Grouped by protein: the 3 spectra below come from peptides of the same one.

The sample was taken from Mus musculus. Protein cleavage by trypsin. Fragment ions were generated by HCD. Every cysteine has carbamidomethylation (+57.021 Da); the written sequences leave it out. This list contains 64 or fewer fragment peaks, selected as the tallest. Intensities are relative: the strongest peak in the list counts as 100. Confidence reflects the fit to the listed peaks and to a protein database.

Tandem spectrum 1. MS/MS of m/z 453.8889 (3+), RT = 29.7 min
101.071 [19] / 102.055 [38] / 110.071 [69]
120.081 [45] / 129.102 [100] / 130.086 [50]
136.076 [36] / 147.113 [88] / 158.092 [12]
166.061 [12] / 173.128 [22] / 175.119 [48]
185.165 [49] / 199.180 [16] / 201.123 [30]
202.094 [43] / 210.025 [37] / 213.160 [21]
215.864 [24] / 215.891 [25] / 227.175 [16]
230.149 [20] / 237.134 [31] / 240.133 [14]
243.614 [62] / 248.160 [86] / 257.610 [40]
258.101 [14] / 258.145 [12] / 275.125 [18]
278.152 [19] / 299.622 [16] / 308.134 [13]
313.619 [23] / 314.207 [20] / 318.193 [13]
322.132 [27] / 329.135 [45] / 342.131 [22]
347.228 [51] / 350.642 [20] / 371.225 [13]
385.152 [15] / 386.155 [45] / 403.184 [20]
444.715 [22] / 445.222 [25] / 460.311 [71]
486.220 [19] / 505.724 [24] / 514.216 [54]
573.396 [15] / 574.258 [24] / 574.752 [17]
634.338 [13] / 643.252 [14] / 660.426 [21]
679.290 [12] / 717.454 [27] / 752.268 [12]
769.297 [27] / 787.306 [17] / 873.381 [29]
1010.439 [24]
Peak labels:
129.102  y1-18
147.113  y1
110.071  imm(H)
130.086  y1-17
185.165  a2
120.081  imm(F)
102.055  imm(E)
873.381  y7
574.258  y9(2+)
505.724  y8(2+)
1010.439  y8
213.160  b2
278.152  y2
Top hit: IVHHTSFEMMK (secure, 99%)

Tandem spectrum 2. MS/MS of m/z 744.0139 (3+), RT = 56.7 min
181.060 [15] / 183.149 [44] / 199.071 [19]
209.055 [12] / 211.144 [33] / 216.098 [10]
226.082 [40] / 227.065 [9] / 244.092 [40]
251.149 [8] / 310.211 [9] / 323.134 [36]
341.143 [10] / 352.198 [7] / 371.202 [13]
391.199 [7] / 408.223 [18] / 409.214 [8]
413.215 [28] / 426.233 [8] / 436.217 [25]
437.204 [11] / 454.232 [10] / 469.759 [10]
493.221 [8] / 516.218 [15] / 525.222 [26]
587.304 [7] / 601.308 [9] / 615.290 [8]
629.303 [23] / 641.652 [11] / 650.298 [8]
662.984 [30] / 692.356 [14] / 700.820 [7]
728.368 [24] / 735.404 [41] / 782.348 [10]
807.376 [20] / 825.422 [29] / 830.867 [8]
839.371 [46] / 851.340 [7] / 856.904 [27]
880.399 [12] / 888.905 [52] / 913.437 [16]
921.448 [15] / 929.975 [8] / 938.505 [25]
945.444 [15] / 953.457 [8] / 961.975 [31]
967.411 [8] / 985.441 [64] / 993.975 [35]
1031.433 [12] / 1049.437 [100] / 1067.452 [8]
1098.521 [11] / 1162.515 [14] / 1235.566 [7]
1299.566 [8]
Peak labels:
1049.437  y9
985.441  y9-64
888.905  y15(2+)
839.371  y14(2+)
183.149  int PL-28
244.092  b2
226.082  b2-18
323.134  b3-18
993.975  y17(2+)
211.144  int PL
961.975  y17-64(2+)
662.984  y17(3+)
856.904  y15-64(2+)
525.222  y9(2+)
436.217  b4-18
807.376  y14-64(2+)
913.437  b8-18
516.218  y9-18(2+)
945.444  y16(2+)
1162.515  y10
371.202  y3
880.399  y15-17(2+)
1031.433  y9-18
1098.521  y10-64
437.204  b4-17
341.143  b3
454.232  b4
216.098  a2
782.348  y13(2+)
310.211  int PLV
227.065  b2-17
251.149  int HL
493.221  y9-64(2+)
830.867  y14-17(2+)
426.233  a4
1299.566  y11
650.298  y11(2+)
851.340  y7
352.198  int THL
700.820  y12(2+)
Top hit: ENPLVNYTHLPTAM(ox)M(ox)DHSK (secure, 99%)

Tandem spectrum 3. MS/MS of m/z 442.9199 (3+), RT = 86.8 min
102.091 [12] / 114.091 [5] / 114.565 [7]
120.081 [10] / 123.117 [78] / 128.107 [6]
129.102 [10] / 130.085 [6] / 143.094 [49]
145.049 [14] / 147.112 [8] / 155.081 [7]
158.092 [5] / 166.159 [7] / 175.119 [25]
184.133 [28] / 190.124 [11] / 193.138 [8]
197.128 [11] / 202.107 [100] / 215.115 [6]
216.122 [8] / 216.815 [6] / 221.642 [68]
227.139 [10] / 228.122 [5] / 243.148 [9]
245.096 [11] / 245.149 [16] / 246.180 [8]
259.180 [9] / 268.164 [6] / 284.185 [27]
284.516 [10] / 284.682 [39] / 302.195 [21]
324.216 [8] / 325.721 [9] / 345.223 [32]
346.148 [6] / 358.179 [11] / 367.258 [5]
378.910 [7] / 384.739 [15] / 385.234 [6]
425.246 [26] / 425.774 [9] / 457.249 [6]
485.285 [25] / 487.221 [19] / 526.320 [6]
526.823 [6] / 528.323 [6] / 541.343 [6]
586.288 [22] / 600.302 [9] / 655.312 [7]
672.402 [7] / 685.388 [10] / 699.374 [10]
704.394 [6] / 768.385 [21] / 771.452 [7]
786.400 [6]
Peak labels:
221.642  y4(2+)
345.223  y3
425.246  y4-17
175.119  y1
586.288  b5
768.385  b7-18
487.221  int PM(ox)LE
358.179  int PM(ox)L
197.128  b2
699.374  b6
600.302  int PM(ox)LEL
457.249  b4
268.164  int PGI
541.343  y5
786.400  b7
158.092  y1-17
Top hit: VPM(ox)LELSVPGIR (secure, 99%)

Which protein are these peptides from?
Sulfotransferase 1B1 (Sult1b1, Q9QWG7).

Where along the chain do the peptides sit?
VPMLELSVPGIR (79-90), IVHHTSFEMMK (224-234), ENPLVNYTHLPTAMMDHSK (235-253).

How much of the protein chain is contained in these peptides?
Sequence coverage: 42/299 residues, 14%.